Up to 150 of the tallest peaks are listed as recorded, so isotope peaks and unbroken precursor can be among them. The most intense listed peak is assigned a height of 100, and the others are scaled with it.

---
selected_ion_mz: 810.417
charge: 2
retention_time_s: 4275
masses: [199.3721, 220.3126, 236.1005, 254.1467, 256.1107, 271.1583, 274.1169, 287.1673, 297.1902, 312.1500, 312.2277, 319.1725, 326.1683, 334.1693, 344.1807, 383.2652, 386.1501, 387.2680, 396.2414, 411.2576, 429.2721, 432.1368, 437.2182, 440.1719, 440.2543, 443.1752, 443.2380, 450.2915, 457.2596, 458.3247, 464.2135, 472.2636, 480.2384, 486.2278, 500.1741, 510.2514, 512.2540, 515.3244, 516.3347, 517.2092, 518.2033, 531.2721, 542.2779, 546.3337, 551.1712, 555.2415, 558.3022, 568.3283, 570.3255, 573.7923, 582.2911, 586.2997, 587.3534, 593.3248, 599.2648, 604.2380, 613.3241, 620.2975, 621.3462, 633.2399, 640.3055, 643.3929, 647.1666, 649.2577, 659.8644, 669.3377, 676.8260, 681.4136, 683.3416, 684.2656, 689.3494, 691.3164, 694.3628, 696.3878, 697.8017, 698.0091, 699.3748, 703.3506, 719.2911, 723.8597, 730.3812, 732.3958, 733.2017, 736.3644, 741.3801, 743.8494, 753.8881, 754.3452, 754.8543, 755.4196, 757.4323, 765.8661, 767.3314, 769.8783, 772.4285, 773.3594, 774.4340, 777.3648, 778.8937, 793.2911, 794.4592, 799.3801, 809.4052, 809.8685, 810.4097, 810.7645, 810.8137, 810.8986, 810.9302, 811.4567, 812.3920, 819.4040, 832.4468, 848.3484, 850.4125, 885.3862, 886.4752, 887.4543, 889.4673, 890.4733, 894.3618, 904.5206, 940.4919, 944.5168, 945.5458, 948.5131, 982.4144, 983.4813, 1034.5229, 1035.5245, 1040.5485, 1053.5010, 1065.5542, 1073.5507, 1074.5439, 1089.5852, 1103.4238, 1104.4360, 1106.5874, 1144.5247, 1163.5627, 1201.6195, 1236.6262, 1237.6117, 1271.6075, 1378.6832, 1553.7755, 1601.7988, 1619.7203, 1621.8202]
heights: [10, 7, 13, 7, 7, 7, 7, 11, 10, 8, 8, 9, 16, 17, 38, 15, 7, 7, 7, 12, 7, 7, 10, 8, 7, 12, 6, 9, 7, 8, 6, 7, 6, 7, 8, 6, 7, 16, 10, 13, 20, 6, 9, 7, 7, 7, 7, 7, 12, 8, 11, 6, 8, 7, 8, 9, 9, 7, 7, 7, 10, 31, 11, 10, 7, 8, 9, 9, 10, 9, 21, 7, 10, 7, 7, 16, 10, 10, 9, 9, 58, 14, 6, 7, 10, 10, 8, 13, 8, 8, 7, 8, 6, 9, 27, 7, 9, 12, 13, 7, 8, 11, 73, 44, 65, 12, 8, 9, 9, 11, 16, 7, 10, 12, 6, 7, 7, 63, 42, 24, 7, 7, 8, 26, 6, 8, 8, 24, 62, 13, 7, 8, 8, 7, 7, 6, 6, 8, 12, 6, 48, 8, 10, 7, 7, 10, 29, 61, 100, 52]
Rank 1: IETIEFDEGAGAVLR
ID confidence: 99%
Modified residues: none
Elemental formula: C71H114N18O25
Calculated monoisotopic mass: 1618.8203 Da
Matched intensity: 22%
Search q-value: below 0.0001
Measured neutral mass: 1618.819 Da
Order not fixed by the main ion series: I1-E2, G9-A10, G11-A12, V13-R15
Labelled peaks: 387.2680 (y3); 515.3244 (y5); 643.3929 (y7); 772.4285 (y8); 887.4543 (y9); 1034.5229 (y10); 1163.5627 (y11); 582.2911 (y11^2+); 689.3494 (y13^2+); 344.1807 (b3); 457.2596 (b4); 586.2997 (b5); 326.1683 (b3-18); 1144.5247 (b11-18); 429.2721 (a4); 810.4097 (p^2+); 1035.5245 (y10 isotope)

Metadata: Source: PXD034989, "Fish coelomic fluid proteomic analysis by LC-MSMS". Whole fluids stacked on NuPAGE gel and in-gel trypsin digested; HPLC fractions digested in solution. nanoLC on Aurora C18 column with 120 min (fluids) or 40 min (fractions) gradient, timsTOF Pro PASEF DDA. Digested with trypsin. Instrument for these spectra: timsTOF Pro.